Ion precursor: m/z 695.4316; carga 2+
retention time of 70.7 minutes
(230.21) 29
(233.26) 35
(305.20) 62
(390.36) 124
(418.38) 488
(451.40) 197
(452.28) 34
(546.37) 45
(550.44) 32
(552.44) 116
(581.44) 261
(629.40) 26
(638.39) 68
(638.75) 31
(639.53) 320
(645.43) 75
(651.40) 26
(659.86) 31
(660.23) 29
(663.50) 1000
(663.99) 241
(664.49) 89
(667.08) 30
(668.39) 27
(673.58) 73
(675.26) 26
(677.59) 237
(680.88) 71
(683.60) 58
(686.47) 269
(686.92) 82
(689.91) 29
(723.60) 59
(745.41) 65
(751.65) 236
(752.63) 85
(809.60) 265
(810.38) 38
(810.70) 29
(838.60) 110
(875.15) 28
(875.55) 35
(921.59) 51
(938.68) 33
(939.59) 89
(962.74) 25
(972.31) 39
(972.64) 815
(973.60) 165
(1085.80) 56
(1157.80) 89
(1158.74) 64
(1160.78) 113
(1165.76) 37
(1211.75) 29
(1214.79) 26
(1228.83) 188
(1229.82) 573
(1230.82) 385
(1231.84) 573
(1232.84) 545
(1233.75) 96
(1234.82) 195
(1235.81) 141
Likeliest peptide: (+304.21)-IYGLSTK(+304.21)
Conf.: firm
Mods: a TMTpro tag on the N-terminus and a TMTpro tag on K7
Calculated monoisotopic mass: 1388.8524 Da
Precursor error: -2.7 ppm
Intensity explained: 38%
Bonds covered: 6 of 6
Source protein: Oncostatin-M-specific receptor subunit beta (OSMR, Q99650)
Residues whose order the peaks leave open: none
Matched peaks: 390.36 = a(1); 418.38 = b(1); 451.40 = y(1); 452.28 = y(1) iso1; 552.44 = y(2); 581.44 = b(2); 638.39 = b(3); 639.53 = y(3); 686.47 = prec-H2O 2+; 723.60 = a(4); 751.65 = b(4); 809.60 = y(5); 838.60 = b(5); 921.59 = b(6)-H2O; 939.59 = b(6); 972.64 = y(6); 973.60 = y(6) iso1

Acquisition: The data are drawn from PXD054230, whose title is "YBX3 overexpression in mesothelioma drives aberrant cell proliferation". The biological source of the sample is Homo sapiens. The study examines changes in RNA-binding proteins in malignant pleural mesothelioma using orthogonal organic phase separation (OOPS). Interfaces (RNA-bound proteins) and inputs (total proteome) of three patient-derived mesothelioma cell lines and healthy primary control cells grown under standard conditions were TMT-multiplexed and analysed, with each deposited result covering all cell lines. Conditions of this sample: material: cultured cells; extract: OOPS interface (RNA-bound proteins); mixed conditions: mesothelioma patient-derived cell lines 7T, 8T, 13T and healthy primary control cells. Digestion enzyme: trypsin. Instrument: Orbitrap Fusion Lumos (fragmentation by CID). Fragments were measured at unit resolution, so match them within 0.5 m/z.